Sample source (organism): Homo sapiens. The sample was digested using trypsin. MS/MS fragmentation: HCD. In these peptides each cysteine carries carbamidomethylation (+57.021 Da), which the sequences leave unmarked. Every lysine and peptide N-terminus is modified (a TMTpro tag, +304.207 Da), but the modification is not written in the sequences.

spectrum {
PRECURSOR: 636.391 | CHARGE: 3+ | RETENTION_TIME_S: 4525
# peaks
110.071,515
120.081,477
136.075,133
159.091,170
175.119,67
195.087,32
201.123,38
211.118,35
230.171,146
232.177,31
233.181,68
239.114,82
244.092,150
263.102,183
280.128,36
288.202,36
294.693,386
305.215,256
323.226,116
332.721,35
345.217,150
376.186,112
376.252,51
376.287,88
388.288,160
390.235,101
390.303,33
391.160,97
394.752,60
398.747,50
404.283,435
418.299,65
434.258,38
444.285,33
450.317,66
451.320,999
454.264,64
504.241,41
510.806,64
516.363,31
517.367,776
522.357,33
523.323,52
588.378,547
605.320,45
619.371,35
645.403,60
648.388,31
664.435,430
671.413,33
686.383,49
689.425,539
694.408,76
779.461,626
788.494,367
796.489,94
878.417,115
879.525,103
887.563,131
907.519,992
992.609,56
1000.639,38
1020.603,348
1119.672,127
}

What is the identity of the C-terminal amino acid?
Lysine, i.e. K.

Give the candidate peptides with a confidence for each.
VIFDQLVVTHK (prob. 99%)

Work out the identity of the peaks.
m/z 451.320: y1
m/z 907.519: b5
m/z 517.367: b2
m/z 779.461: b4
m/z 588.378: y2
m/z 689.425: y3
m/z 110.071: H immonium
m/z 120.081: F immonium
m/z 404.283: b1
m/z 664.435: b3
m/z 294.693: y2 2+
m/z 788.494: y4
m/z 1020.603: b6
m/z 305.215: whole tag
m/z 263.102: int(FD)
m/z 244.092: int(DQ)
m/z 345.217: y3 2+
m/z 887.563: y5
m/z 1119.672: b7
m/z 376.186: int(IFD)
m/z 879.525: a5
m/z 391.160: int(FDQ)
m/z 376.287: a1
m/z 239.114: int(TH)
m/z 394.752: y4 2+
m/z 992.609: a6
m/z 504.241: int(IFDQ)
m/z 1000.639: y6
m/z 201.123: int(VT)
m/z 211.118: int(TH-CO)
m/z 444.285: y5 2+
m/z 671.413: y3-H2O

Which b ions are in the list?
b1, b2, b3, b4, b5, b6 and b7.

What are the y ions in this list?
y1, y2, y3, y4, y5 and y6.

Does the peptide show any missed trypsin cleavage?
Zero missed sites.

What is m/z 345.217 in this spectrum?
For m/z 345.217, the assignment is y3 2+: the last 3 residues (THK), charge 2+.